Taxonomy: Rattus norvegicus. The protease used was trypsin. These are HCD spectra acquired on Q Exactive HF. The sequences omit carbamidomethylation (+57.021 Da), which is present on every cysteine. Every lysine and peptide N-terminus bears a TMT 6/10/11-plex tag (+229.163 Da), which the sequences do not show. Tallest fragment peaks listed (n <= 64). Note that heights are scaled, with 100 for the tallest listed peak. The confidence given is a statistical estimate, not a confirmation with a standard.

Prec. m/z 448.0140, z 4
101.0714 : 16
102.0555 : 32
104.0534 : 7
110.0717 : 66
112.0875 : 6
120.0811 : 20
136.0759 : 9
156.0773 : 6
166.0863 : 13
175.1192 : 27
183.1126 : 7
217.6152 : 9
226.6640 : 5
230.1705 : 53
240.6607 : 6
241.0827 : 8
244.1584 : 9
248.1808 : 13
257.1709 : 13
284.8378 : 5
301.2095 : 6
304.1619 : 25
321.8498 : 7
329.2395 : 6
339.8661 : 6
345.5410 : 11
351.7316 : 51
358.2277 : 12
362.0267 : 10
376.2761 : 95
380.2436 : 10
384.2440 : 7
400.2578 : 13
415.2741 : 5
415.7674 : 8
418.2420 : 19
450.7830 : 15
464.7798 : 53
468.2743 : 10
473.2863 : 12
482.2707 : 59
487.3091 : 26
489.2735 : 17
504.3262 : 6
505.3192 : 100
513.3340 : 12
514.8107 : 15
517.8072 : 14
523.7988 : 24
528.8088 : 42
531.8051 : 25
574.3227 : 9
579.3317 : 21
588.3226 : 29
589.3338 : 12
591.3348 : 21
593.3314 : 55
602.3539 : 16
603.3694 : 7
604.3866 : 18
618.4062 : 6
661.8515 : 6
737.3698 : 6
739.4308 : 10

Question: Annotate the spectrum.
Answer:
376.28 y1
505.32 y2
604.39 y3
351.73 b2 2+
400.26 b3 2+
464.78 b4 2+
528.81 b5 2+
593.33 b6 2+
487.31 y2-H2O
244.16 y2-H2O 2+
101.07 imm. Q
102.06 imm. E
230.17 intact tag

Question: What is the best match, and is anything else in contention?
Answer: KDPEQEVEK 99%

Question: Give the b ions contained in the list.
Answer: b2, b3, b4, b5 and b6.

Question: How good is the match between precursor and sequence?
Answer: The mass error is +1.7 ppm, as the calculated m/z is 448.0132.

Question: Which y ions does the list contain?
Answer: y1, y2 and y3.